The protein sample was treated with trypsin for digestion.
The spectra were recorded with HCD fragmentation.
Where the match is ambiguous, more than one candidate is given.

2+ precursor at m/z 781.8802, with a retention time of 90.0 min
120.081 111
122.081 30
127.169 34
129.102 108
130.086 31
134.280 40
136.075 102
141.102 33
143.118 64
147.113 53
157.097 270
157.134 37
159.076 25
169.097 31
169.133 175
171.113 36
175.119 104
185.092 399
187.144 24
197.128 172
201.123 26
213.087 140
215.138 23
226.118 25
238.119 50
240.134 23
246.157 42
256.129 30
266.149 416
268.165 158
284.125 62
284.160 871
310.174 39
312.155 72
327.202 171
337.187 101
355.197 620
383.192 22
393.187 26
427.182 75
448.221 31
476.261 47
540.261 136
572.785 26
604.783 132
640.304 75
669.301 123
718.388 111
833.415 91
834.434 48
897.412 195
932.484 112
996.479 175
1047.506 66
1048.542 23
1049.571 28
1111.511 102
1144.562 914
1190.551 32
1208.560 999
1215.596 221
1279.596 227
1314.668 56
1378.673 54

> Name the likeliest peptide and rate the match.
SPVAPDVDLEFM[+15.9949]AR
Confidence in the match: 0.99

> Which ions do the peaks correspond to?
120.08 imm(F)
141.10 int. AP-CO
143.12 int. VA-CO
157.10 a2
169.10 int. AP
169.13 int. PV-CO
171.11 int. VA
175.12 y1
185.09 b2
197.13 int. PV
213.09 int. PD
246.16 y2
266.15 b3-H2O
268.17 int. PVA
284.13 int. APD
284.16 b3
312.16 int. PDV
327.20 a4
337.19 b4-H2O
355.20 b4
383.19 int. VAPD
393.19 y3
427.18 int. PDVD
476.26 y4-CH4SO
540.26 y4
572.79 y10-CH4SO++
604.78 y10++
640.30 y11++
669.30 y5
718.39 y6-CH4SO
833.42 y7-CH4SO
897.41 y7
932.48 y8-CH4SO
996.48 y8
1047.51 y9-CH4SO
1111.51 y9
1144.56 y10-CH4SO
1190.55 y10-H2O
1208.56 y10
1215.60 y11-CH4SO
1279.60 y11
1314.67 y12-CH4SO
1378.67 y12

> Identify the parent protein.
Vesicle-fusing ATPase (PANT1444_LOCUS8170, A0A7S0HIX5, Phaeocystis antarctica), residues 656 to 669; it is shared, with other genes numbering 1.